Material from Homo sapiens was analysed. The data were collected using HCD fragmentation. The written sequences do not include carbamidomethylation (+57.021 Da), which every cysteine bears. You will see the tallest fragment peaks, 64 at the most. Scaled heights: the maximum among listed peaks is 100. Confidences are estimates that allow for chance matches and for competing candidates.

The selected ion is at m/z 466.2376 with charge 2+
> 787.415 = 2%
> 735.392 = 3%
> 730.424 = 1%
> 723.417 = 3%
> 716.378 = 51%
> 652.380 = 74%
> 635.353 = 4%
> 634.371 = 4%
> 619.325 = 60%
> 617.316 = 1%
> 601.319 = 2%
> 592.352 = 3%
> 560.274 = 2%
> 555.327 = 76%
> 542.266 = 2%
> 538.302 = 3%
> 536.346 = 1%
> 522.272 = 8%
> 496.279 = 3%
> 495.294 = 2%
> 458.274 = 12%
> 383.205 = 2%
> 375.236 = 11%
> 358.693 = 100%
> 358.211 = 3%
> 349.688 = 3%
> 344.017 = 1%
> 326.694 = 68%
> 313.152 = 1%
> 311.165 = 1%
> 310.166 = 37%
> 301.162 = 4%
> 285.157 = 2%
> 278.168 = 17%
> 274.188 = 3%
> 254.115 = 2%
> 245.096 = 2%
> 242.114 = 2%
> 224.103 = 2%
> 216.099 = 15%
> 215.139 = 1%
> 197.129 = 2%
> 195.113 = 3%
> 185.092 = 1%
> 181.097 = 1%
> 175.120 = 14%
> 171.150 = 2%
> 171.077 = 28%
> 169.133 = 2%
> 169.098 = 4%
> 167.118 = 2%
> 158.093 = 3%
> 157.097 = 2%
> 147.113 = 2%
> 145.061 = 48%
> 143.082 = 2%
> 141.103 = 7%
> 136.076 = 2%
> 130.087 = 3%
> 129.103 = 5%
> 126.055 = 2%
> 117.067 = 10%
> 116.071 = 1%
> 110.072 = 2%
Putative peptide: SGAPPM[Oxidation]TVR
P(correct): 0.99
Precursor mass error: +1.4 ppm; Bond coverage: 7 of 8; Taxon: Homo sapiens; Observed mass: 930.461 Da
Peak assignments: 358.693: y6++, 555.327: y5-CH4SO, 652.380: y6-CH4SO, 326.694: y6-CH4SO++, 619.325: y5, 716.378: y6, 145.061: b2, 310.166: y5++, 278.168: y5-CH4SO++, 216.099: b3, 175.120: y1, 458.274: y4-CH4SO, 375.236: y3, 117.067: a2, 522.272: y4, 141.103: int(AP-CO), 301.162: y5-H2O++, 169.098: int(AP), 274.188: y2, 195.113: int(PP), 723.417: y7-CH4SO, 349.688: y6-H2O++, 358.211: y3-NH3, 158.093: y1-NH3, 285.157: a4, 167.118: int(PP-CO), 787.415: y7, 542.266: int(PPM[Oxidation]TV), 601.319: y5-H2O, 245.096: int(PM[Oxidation]), 313.152: b4